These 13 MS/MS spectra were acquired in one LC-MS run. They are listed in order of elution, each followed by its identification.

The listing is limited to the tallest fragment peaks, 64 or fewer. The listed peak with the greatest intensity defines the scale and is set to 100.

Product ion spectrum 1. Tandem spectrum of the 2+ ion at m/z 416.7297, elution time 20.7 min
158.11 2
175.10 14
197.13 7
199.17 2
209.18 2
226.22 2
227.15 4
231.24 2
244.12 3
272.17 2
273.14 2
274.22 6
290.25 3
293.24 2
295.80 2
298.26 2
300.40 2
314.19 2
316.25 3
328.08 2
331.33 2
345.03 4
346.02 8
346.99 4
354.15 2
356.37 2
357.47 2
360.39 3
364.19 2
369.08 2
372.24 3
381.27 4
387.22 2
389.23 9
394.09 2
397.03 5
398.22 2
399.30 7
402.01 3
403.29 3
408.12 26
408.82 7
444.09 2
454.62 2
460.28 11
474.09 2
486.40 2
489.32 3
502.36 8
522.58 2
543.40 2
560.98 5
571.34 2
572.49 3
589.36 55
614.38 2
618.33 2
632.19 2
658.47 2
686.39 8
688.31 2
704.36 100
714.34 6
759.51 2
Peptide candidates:
1) KDSLVDR (confidence 99%)
What each peak is:
175.10	y(1)
226.22	b(2)-18
227.15	b(2)-17
244.12	b(2)
273.14	y(2)-17
290.25	y(2)
314.19	b(3)-17
372.24	y(3)-17
389.23	y(3)
502.36	y(4)
543.40	b(5)
571.34	y(5)-18
589.36	y(5)
658.47	b(6)
686.39	y(6)-18
704.36	y(6)

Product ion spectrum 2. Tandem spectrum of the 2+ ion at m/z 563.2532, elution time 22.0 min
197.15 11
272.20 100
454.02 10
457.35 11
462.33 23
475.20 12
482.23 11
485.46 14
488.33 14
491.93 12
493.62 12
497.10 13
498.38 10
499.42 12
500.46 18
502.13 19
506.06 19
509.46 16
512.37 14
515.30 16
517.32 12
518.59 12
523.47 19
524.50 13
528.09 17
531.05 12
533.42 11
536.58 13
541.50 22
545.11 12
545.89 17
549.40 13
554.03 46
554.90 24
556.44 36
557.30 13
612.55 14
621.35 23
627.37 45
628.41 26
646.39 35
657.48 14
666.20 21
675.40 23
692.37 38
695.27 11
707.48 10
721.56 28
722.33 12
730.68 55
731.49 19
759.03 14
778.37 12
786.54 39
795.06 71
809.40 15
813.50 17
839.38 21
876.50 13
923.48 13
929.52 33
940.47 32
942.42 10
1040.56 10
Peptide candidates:
1) GQTM[+15.9949]AAYDPR (confidence 98%)
What each peak is:
272.20	y(2)
554.03	parent-18^2+
621.35	y(5)
692.37	y(6)
839.38	y(7)
940.47	y(8)

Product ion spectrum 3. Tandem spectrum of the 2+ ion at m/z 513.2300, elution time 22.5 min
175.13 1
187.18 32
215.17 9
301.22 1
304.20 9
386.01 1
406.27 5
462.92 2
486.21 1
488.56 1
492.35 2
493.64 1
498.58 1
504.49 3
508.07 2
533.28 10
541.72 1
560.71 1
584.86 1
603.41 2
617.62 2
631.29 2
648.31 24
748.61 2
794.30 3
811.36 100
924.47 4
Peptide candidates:
1) TLYDNDER (confidence 99%)
What each peak is:
175.13	y(1)
187.18	a(2)
215.17	b(2)
304.20	y(2)
406.27	y(6)^2+
462.92	y(7)^2+
504.49	parent-18^2+
533.28	y(4)
648.31	y(5)
794.30	y(6)-17
811.36	y(6)
924.47	y(7)

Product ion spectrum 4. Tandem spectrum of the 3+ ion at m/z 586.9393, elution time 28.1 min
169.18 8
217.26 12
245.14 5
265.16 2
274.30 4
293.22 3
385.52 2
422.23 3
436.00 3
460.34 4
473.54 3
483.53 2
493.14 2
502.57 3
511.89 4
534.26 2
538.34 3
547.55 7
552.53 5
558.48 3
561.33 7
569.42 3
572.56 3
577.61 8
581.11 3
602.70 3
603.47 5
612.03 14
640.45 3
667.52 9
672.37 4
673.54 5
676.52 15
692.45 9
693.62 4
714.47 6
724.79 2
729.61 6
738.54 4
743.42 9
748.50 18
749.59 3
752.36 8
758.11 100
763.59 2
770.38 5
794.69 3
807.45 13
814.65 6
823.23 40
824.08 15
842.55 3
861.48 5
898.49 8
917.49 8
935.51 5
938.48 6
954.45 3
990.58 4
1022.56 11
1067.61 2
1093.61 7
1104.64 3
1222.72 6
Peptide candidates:
1) LMYEEASKDMTGEVR (confidence 99%)
What each peak is:
217.26	a(2)
245.14	b(2)
274.30	y(2)
460.34	y(4)
511.89	y(9)^2+
534.26	b(9)^2+
547.55	y(10)^2+
561.33	y(5)
612.03	y(11)^2+
667.52	y(12)-18^2+
676.52	y(12)^2+
692.45	y(6)
693.62	y(6) iso1
743.42	b(13)^2+
758.11	y(13)^2+
807.45	y(7)
823.23	y(14)^2+
917.49	y(8)-18
935.51	y(8)
1022.56	y(9)
1067.61	b(9)
1093.61	y(10)
1222.72	y(11)

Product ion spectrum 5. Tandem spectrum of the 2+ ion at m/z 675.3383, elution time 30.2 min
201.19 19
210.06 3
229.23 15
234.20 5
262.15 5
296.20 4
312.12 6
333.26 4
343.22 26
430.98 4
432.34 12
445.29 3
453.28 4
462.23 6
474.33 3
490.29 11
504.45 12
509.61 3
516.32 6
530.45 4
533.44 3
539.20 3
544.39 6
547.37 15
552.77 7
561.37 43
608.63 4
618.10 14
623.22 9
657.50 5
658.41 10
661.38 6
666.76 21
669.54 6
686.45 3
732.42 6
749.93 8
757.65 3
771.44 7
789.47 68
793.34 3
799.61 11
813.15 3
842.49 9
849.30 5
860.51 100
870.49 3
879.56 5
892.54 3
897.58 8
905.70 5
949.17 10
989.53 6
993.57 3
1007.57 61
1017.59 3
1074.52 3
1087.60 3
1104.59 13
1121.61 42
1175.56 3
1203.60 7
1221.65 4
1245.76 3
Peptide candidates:
1) DLNFALEDREK (confidence 99%)
What each peak is:
201.19	a(2)
229.23	b(2)
343.22	b(3)
430.98	y(7)^2+
432.34	y(3)
462.23	a(4)
490.29	b(4)
504.45	y(8)^2+
544.39	b(5)-17
547.37	y(4)
561.37	b(5)
618.10	y(10)^2+
658.41	y(5)-18
771.44	y(6)-18
789.47	y(6)
842.49	y(7)-18
860.51	y(7)
989.53	y(8)-18
1007.57	y(8)
1074.52	b(9)
1104.59	y(9)-17
1121.61	y(9)
1203.60	b(10)

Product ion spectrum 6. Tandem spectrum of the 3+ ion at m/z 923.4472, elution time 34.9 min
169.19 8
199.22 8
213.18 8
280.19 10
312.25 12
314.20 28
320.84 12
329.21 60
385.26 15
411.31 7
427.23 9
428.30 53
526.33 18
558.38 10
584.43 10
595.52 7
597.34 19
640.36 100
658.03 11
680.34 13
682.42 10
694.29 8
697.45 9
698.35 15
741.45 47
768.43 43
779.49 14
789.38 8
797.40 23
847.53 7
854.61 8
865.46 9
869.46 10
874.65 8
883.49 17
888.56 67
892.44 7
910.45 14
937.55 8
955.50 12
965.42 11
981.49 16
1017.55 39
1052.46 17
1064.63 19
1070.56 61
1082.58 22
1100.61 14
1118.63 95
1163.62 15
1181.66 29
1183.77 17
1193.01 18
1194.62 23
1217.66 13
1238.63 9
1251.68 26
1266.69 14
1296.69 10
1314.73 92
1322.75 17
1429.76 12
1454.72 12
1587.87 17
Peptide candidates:
1) VVDAPPDSEATVGTDPVTEFTPDVPGR (confidence 99%)
What each peak is:
199.22	b(2)
312.25	y(3)-17
314.20	b(3)
320.84	y(6)^2+
329.21	y(3)
385.26	b(4)
411.31	y(4)-17
428.30	y(4)
526.33	y(5)-17
640.36	y(6)
658.03	y(12)^2+
694.29	b(7)
741.45	y(7)
888.56	y(8)
892.44	b(9)-18
910.45	b(9)
981.49	b(10)
1017.55	y(9)
1064.63	b(11)-18
1082.58	b(11)
1100.61	y(10)-18
1118.63	y(10)
1163.62	b(12)-18
1181.66	b(12)
1183.77	y(23)-18^2+
1193.01	y(23)^2+
1217.66	y(11)
1238.63	b(13)
1296.69	y(12)-18
1314.73	y(12)
1429.76	y(13)
1454.72	b(15)
1587.87	y(15)

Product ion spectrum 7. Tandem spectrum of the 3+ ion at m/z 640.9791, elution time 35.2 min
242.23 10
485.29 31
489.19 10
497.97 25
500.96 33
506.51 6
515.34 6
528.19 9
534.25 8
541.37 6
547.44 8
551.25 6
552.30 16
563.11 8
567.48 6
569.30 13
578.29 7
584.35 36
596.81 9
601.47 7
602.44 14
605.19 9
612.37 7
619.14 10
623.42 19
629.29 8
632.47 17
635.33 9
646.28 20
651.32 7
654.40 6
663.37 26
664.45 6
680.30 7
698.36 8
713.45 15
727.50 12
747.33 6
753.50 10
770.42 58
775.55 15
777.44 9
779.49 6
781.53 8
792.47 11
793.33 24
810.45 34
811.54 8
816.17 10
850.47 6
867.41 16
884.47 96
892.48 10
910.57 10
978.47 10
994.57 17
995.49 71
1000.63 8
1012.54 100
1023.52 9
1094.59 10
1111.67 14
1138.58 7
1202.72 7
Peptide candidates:
1) LQSYGNFVQNGEVYFR (confidence 99%)
What each peak is:
242.23	b(2)
485.29	y(3)
497.97	y(8)-18^2+
547.44	y(9)-18^2+
584.35	y(4)
605.19	b(11)^2+
646.28	b(6)-17
663.37	b(6)
664.45	b(6) iso1
713.45	y(5)
753.50	y(6)-17
770.42	y(6)
792.47	b(7)-18
793.33	b(7)-17
810.45	b(7)
811.54	b(7) iso1
867.41	y(7)-17
884.47	y(7)
892.48	b(8)-17
994.57	y(8)-18
995.49	y(8)-17
1012.54	y(8)
1094.59	y(9)-17
1111.67	y(9)

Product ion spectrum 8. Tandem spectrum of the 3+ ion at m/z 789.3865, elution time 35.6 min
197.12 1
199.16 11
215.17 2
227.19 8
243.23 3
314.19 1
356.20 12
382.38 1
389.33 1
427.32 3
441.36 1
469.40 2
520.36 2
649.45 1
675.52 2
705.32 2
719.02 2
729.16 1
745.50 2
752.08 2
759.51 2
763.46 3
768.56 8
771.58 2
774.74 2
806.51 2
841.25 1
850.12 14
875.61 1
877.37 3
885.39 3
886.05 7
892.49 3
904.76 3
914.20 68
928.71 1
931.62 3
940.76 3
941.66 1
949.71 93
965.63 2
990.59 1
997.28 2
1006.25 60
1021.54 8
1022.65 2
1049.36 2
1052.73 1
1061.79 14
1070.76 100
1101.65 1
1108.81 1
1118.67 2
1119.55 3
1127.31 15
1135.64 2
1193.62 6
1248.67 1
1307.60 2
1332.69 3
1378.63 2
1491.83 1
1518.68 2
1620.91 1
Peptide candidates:
1) LLEIAGAYWRGDEENEMLTR (confidence 99%)
What each peak is:
199.16	a(2)
227.19	b(2)
356.20	b(3)
469.40	b(4)
520.36	y(4)
675.52	y(11)^2+
763.46	y(6)
768.56	y(12)^2+
850.12	y(13)^2+
885.39	y(14)^2+
892.49	y(7)
914.20	y(15)^2+
949.71	y(16)^2+
1006.25	y(17)^2+
1021.54	y(8)
1022.65	y(8) iso1
1061.79	y(18)-18^2+
1070.76	y(18)^2+
1119.55	y(9)-17
1127.31	y(19)^2+
1193.62	y(10)
1332.69	y(11)-17

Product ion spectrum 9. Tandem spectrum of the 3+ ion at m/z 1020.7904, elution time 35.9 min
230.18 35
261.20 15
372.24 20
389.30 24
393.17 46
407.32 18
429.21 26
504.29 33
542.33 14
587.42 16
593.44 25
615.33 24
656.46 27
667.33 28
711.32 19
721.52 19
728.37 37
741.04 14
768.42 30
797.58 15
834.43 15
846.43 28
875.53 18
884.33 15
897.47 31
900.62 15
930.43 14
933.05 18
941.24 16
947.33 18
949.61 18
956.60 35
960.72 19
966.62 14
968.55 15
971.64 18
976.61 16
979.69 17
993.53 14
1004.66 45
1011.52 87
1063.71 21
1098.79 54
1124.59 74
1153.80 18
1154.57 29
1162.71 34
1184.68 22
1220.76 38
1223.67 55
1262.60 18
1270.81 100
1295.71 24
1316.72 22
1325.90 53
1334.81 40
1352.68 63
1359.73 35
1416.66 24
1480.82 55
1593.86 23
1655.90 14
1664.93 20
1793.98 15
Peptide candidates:
1) NDYQTDQADSEEALKEVINETYDQGGK (confidence 99%)
What each peak is:
230.18	b(2)
261.20	y(3)
372.24	y(4)-17
389.30	y(4)
393.17	b(3)
504.29	y(5)
667.33	y(6)
741.04	y(13)^2+
768.42	y(7)
797.58	y(14)^2+
897.47	y(8)
993.53	y(9)-18
1011.52	y(9)
1098.79	y(20)^2+
1124.59	y(10)
1153.80	y(21)-18^2+
1162.71	y(21)^2+
1223.67	y(11)
1270.81	y(23)^2+
1334.81	y(24)^2+
1352.68	y(12)
1480.82	y(13)
1593.86	y(14)
1664.93	y(15)
1793.98	y(16)

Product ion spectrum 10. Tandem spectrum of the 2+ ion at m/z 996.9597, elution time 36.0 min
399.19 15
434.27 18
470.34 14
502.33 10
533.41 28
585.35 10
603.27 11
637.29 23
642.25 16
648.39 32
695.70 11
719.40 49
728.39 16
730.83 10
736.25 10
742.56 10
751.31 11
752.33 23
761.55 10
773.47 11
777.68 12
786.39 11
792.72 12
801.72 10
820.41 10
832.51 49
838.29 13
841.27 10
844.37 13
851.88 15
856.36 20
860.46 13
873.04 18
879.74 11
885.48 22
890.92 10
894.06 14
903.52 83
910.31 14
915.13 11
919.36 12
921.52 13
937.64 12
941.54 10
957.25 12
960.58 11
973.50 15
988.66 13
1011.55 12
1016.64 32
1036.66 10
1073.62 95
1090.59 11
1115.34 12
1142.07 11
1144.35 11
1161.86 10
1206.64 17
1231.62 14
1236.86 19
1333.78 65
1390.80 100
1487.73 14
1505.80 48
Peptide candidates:
1) EGDDADGPYGLALADVTTGR (confidence 99%)
What each peak is:
399.19	b(4)-18
434.27	y(4)
533.41	y(5)
603.27	b(6)
642.25	b(7)-18
648.39	y(6)
719.40	y(7)
832.51	y(8)
885.48	y(9)-18
903.52	y(9)
1016.64	y(10)
1073.62	y(11)
1090.59	b(11)
1236.86	y(12)
1333.78	y(13)
1390.80	y(14)
1505.80	y(15)

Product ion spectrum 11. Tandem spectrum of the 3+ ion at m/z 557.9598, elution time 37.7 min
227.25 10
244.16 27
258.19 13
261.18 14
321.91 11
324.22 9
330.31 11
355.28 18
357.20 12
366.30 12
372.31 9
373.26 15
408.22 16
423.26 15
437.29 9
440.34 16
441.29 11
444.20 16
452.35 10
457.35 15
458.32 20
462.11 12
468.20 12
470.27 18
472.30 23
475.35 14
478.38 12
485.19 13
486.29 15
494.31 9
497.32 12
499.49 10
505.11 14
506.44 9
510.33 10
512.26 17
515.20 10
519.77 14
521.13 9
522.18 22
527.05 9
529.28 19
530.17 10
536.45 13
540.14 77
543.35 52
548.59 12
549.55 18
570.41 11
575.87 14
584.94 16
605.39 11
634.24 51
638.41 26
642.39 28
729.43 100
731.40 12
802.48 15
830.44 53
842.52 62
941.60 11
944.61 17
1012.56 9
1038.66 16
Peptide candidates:
1) MEFPEPVISVAVEPK (confidence 99%)
What each peak is:
244.16	y(2)
261.18	b(2)
321.91	y(6)^2+
373.26	y(3)
408.22	b(3)
472.30	y(4)
519.77	y(10)^2+
543.35	y(5)
634.24	b(5)
642.39	y(6)
729.43	y(7)
731.40	b(6)
830.44	b(7)
842.52	y(8)
941.60	y(9)
1038.66	y(10)

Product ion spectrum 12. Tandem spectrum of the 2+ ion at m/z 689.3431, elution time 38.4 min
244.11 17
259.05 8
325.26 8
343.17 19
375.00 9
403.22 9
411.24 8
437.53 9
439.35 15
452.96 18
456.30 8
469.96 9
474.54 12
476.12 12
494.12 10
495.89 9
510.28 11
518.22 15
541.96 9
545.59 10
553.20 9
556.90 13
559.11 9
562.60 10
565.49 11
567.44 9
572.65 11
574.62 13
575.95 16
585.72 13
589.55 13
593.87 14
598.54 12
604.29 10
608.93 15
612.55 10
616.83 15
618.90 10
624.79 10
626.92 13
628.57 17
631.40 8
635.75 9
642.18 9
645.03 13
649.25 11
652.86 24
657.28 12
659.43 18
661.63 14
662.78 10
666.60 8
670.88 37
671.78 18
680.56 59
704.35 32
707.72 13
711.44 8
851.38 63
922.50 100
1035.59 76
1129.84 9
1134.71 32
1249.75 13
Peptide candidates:
1) QDVIAFWDEVR (confidence 99%)
What each peak is:
244.11	b(2)
325.26	b(3)-18
343.17	b(3)
403.22	y(3)
456.30	b(4)
510.28	b(5)-17
518.22	y(4)
657.28	b(6)-17
680.56	parent-18^2+
704.35	y(5)
851.38	y(6)
922.50	y(7)
1035.59	y(8)
1134.71	y(9)
1249.75	y(10)

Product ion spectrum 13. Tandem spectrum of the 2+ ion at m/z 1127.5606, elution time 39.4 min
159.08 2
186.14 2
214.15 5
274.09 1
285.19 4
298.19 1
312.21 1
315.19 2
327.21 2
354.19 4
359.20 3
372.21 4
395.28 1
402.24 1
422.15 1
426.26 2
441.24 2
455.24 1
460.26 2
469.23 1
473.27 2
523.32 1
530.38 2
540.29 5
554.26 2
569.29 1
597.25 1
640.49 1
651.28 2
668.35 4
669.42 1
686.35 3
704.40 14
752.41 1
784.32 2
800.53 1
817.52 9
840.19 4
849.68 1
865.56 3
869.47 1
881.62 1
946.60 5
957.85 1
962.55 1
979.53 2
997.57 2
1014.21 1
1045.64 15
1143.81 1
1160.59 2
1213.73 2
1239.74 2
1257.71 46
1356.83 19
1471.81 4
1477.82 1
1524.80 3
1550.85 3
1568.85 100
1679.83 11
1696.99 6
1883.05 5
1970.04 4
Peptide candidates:
1) NVASWQPDVPDVELPFTPSR (confidence 99%)
What each peak is:
186.14	a(2)
214.15	b(2)
285.19	b(3)
354.19	b(4)-18
359.20	y(3)
372.21	b(4)
540.29	b(5)-18
668.35	b(6)-18
686.35	b(6)
704.40	y(6)
817.52	y(7)
840.19	y(15)-18^2+
946.60	y(8)
979.53	b(9)-18
997.57	b(9)
1045.64	y(9)
1257.71	y(11)
1356.83	y(12)
1471.81	y(13)
1568.85	y(14)
1679.83	y(15)-17
1696.99	y(15)
1883.05	y(16)
1970.04	y(17)

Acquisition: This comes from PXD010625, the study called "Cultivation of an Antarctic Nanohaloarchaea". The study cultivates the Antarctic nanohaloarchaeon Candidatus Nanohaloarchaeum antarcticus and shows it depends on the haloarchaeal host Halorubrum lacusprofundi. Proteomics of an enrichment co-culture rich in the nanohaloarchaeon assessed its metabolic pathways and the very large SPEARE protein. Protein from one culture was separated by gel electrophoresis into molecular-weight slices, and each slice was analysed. Experimental condition: run type: fraction series; organism: Candidatus Nanohaloarchaeum antarcticus with Halorubrum lacusprofundi (enrichment co-culture); material: cells (whole cell protein extract); extract: SDS-PAGE gel slice, in-gel trypsin digest; fraction: gel slice 95-175 kDa. For digestion, trypsin was used. Data acquired on Orbitrap Fusion Lumos. MS2 resolution: low (0.5 m/z tolerance).